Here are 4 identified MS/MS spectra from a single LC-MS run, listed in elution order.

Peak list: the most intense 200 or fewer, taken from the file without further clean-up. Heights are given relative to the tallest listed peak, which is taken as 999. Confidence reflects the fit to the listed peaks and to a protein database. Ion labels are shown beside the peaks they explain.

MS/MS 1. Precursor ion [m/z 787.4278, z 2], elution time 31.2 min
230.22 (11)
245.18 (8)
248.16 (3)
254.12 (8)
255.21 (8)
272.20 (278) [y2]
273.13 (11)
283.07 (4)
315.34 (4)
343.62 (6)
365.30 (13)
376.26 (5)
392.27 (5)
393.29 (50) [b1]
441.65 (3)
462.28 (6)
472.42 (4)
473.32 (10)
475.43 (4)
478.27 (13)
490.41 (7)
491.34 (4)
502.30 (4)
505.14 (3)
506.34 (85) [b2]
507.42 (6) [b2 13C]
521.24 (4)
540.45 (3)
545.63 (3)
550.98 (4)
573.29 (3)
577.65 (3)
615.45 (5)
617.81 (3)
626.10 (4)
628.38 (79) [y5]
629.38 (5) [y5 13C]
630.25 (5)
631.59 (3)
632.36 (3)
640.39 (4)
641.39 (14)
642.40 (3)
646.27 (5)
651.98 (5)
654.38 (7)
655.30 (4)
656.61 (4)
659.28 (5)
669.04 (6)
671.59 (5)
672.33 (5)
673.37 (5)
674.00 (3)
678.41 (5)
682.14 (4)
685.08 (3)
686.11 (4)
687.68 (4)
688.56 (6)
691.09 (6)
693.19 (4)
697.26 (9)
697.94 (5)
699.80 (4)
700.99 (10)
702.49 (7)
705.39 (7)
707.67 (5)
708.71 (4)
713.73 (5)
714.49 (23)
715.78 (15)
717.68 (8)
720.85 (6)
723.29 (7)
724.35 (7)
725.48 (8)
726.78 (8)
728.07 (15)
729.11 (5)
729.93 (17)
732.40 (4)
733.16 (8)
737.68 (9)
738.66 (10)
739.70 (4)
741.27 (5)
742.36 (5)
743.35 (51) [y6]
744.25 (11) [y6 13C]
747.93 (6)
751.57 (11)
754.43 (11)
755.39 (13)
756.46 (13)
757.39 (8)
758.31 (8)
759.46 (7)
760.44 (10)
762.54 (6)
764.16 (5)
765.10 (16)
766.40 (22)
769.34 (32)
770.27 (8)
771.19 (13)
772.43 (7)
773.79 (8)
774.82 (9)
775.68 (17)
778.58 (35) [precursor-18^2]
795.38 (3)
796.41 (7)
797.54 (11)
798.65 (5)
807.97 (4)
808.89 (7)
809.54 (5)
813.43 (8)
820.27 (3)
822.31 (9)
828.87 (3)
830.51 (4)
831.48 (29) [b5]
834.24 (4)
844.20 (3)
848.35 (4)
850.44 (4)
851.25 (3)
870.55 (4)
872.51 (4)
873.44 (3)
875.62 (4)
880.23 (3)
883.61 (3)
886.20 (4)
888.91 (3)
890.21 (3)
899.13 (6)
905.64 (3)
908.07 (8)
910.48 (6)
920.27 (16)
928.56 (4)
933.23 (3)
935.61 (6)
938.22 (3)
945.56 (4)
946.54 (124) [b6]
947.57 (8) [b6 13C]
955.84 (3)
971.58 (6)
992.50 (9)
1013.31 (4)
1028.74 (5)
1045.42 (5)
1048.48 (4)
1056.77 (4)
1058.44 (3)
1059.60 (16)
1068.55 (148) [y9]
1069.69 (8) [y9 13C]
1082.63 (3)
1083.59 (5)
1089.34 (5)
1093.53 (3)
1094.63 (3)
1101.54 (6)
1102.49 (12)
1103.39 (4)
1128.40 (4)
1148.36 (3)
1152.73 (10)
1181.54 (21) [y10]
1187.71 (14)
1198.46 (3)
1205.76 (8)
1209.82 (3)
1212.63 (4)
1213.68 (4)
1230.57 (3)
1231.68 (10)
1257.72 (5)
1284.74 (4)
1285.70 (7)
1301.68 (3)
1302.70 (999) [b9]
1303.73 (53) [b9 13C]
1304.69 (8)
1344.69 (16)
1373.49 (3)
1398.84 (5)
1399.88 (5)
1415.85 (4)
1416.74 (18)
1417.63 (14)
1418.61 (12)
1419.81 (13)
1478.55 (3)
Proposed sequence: [TMT6plex]-YIPVEDLQDPR, probability 0.99
Mods: a TMT 6/10/11-plex tag on the N-terminus
Precursor mass error: +3.8 ppm
Backbone bonds with an ion: 5 of 10
Neutral mass: 1572.841 Da
Order taken from the database: P3-E5, L7-D9, P10-R11

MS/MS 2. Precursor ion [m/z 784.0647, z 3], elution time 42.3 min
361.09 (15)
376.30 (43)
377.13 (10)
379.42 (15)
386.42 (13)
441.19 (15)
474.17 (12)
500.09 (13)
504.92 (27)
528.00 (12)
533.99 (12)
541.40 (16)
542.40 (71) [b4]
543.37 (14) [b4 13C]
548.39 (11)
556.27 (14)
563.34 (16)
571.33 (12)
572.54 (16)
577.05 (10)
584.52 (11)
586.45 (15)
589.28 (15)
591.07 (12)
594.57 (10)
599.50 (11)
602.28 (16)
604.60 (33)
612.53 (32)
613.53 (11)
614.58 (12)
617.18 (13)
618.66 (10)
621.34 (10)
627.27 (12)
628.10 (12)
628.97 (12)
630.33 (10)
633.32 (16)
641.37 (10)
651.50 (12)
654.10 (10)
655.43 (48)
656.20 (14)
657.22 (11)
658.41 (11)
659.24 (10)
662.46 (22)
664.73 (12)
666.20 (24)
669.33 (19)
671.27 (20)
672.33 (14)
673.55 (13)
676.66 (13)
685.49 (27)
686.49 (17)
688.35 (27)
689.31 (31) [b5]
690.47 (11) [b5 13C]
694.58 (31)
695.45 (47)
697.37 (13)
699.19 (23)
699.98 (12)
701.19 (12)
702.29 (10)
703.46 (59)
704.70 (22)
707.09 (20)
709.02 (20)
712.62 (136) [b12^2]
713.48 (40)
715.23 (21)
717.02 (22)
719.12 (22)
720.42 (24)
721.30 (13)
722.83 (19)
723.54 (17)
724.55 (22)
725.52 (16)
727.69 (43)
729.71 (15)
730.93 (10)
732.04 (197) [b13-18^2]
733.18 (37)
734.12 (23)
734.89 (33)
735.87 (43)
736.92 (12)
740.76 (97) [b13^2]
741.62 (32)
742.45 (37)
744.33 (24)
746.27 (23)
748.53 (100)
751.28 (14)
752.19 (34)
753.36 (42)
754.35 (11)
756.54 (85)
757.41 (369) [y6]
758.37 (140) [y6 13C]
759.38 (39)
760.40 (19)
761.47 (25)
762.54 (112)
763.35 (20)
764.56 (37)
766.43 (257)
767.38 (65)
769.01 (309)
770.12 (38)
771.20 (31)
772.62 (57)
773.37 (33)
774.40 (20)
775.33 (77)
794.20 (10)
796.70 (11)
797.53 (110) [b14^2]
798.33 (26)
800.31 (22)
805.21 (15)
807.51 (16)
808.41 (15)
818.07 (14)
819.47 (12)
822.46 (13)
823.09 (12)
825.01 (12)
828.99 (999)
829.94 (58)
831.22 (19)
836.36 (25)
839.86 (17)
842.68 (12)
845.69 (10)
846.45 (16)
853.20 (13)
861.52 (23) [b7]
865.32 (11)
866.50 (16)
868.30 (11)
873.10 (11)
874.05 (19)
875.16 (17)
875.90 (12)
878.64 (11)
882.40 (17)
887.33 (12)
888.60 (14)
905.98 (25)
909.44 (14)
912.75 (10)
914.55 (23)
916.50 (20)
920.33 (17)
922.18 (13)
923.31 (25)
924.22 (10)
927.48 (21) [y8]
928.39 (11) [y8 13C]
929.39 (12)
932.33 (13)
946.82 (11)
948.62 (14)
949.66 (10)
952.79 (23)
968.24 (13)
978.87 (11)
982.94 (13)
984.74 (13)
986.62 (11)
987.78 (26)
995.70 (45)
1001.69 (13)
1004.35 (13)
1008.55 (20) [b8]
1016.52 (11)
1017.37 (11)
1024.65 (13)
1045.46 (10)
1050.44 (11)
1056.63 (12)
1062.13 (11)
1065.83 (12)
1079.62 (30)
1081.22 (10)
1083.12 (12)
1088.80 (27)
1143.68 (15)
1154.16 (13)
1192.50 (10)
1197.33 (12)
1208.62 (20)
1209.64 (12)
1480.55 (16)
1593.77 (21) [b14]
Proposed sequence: [TMT6plex]-GVGVFGDM[Oxidation]AQDTGIPADIWR, probability 0.90
Mods: a TMT 6/10/11-plex tag on the N-terminus and oxidation on M8
Precursor mass error: +4.1 ppm
Backbone bonds with an ion: 7 of 19
Neutral mass: 2349.172 Da
Order taken from the database: G1-V4, G6-D7, A9-T12, P15-R20

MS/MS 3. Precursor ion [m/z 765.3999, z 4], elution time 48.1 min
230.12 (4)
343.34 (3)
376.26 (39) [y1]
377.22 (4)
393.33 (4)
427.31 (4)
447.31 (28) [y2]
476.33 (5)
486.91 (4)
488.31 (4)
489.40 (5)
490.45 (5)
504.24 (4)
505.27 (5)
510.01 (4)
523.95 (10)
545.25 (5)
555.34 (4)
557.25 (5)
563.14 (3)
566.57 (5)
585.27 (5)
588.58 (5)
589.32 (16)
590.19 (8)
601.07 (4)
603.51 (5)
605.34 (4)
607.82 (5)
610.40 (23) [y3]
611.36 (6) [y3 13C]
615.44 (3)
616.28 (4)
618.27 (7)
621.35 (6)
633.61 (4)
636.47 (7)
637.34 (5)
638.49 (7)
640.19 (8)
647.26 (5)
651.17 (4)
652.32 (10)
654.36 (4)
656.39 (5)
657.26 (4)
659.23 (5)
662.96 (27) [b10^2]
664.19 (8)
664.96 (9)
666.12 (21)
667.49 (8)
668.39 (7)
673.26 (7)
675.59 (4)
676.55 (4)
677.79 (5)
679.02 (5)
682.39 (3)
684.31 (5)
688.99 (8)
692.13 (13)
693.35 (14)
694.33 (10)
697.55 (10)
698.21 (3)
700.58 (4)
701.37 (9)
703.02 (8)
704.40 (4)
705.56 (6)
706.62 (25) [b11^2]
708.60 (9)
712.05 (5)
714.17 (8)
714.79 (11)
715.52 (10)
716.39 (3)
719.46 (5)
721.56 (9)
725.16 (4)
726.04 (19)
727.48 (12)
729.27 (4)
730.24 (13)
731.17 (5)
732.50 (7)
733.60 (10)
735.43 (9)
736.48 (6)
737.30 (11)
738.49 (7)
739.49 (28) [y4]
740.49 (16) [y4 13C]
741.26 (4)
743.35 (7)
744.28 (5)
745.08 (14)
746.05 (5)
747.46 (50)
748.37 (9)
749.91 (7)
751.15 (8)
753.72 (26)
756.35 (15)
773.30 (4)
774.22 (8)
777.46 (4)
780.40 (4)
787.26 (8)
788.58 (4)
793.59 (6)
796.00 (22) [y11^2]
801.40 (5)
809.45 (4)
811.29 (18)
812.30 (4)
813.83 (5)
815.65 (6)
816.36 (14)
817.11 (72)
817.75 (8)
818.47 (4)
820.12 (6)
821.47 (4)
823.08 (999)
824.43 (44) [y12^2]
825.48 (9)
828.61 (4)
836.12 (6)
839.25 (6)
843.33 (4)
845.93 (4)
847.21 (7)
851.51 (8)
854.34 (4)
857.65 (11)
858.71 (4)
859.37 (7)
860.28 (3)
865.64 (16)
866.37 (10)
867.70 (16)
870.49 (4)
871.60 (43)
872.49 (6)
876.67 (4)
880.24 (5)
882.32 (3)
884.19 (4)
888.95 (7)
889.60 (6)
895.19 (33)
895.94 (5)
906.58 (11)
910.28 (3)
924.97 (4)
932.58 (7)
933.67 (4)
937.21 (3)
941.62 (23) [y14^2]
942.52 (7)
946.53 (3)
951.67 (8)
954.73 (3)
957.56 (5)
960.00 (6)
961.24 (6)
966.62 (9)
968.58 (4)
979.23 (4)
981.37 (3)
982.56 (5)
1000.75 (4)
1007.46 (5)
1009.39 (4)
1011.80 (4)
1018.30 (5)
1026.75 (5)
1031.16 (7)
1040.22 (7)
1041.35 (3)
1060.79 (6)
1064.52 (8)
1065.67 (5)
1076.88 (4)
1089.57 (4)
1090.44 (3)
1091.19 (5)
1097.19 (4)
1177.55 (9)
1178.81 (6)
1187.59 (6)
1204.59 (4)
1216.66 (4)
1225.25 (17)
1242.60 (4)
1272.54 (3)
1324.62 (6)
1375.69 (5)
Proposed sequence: [TMT6plex]-FFEGPVTGIFSGYVNSM[Oxidation]LQEYAK[TMT6plex], probability 0.90
Mods: a TMT 6/10/11-plex tag on the N-terminus, oxidation on M17 and a TMT 6/10/11-plex tag on K23
Precursor mass error: +4.6 ppm
Backbone bonds with an ion: 8 of 22
Neutral mass: 3057.570 Da
Order taken from the database: F1-I9, Y13-Q19

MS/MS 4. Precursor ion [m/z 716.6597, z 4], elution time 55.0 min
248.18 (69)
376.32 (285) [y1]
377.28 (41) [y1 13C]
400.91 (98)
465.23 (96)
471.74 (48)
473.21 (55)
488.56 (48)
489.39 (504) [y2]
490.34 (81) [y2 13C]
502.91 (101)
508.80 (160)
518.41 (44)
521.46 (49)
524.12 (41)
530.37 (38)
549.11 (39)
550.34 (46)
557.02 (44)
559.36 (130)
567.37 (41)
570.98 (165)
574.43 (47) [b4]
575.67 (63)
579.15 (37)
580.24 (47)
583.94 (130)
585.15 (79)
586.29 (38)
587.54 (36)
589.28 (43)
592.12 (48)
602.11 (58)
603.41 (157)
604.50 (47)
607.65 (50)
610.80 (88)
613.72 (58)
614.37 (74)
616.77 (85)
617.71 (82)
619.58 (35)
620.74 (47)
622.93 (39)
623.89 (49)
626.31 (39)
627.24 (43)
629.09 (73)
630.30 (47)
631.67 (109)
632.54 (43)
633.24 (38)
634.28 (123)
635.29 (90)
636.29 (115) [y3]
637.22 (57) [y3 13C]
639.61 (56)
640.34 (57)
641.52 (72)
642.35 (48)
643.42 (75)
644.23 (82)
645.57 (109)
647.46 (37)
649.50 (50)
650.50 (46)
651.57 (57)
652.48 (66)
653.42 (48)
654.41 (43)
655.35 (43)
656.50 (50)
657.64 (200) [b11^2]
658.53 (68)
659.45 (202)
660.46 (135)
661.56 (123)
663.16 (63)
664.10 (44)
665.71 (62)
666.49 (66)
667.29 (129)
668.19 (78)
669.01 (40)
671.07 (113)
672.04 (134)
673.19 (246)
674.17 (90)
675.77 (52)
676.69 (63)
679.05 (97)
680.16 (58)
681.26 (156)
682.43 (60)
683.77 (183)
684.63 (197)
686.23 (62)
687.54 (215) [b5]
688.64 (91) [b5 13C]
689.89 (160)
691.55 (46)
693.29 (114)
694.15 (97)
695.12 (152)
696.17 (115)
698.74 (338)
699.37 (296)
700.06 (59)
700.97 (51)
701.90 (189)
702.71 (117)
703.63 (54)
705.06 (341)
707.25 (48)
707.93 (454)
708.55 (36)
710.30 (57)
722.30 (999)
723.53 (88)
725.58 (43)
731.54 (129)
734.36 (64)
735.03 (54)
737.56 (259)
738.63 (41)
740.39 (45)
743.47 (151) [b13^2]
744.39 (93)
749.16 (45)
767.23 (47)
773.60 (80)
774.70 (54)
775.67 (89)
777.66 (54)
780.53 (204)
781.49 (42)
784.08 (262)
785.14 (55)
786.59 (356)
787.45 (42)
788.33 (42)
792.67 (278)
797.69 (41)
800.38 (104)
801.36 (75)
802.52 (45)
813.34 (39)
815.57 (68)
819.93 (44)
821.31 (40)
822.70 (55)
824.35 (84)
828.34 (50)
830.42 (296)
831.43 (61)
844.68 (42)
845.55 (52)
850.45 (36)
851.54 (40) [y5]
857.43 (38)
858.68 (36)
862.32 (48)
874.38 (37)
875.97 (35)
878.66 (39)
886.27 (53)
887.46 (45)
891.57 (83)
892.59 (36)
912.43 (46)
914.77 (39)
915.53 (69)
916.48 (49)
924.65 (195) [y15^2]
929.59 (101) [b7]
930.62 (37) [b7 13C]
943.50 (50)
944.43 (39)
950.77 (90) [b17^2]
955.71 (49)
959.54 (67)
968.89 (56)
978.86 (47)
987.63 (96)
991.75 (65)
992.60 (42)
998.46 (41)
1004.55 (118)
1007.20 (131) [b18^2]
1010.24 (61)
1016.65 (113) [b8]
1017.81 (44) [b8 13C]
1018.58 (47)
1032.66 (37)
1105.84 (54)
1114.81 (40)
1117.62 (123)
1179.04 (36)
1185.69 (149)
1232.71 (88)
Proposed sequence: [TMT6plex]-TATALLESPLSATVEDALQSFLK[TMT6plex], probability 0.99
Mods: a TMT 6/10/11-plex tag on the N-terminus and a TMT 6/10/11-plex tag on K23
Precursor mass error: +3.5 ppm
Backbone bonds with an ion: 11 of 22
Neutral mass: 2862.610 Da
Order taken from the database: T1-A4, L6-E7, P9-S11, A12-T13, V14-A17, Q19-S20

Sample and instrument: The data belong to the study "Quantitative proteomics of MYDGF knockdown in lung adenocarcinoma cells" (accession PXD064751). Derived from Homo sapiens. Protein in TEABC, TCEP reduction, MMTS alkylation, trypsin digestion, TMT 6-plex labelling and pooling; SCX fractionation then nano reversed-phase C18 LC-MS/MS on an Orbitrap Fusion Lumos. Digestion protease: trypsin. Instrument used: Orbitrap Fusion Lumos. Fragmentation used: CID. MS2 resolution: low (0.5 m/z tolerance).